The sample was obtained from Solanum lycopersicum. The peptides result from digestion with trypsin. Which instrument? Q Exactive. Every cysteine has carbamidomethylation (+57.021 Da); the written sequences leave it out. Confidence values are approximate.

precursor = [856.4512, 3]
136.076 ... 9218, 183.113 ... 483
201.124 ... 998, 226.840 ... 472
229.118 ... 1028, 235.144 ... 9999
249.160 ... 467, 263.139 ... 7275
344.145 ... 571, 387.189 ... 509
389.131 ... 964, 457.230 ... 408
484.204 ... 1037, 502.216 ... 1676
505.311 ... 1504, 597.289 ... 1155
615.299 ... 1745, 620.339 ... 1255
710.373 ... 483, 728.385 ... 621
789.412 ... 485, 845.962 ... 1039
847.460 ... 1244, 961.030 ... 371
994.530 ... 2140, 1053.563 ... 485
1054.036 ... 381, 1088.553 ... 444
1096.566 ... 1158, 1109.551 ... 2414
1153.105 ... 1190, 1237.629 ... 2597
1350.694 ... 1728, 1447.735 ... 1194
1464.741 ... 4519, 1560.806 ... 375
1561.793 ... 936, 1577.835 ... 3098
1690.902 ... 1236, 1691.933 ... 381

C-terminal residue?
Lysine (K).

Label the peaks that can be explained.
505.311: y4 | 620.339: y5 +D | 847.460: y7 +NL | 994.530: y8 +F | 1109.551: y9 +D | 1237.629: y10 +Q | 1350.694: y11 +L | 1464.741: y12 +N | 1577.835: y13 +L | 789.412: y13++ | 1690.902: y14 +L | 845.962: y14++ | 1096.566: y19++ | 1153.105: y20++ +L | 263.139: b2 +VY | 1447.735: y12-NH3 | 1560.806: y13-NH3 | 235.144: a2 | 183.113: LS-H2O internal | 201.124: LS internal | 229.118: DL internal | 344.145: DDL internal | 387.189: LSAD internal | 389.131: SADD internal | 457.230: DDLL internal | 136.076: Imm-Y

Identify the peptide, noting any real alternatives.
- VYLSADDLLLNLQDFNLDTTRK 99%

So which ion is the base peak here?
The peak at m/z 235.144 is assigned to a2, which represents the first 2 residues (VY), charge 1+, minus CO.

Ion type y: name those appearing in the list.
y4, y5, y7, y8, y9, y10, y11, y12, y13, y14, y19 and y20.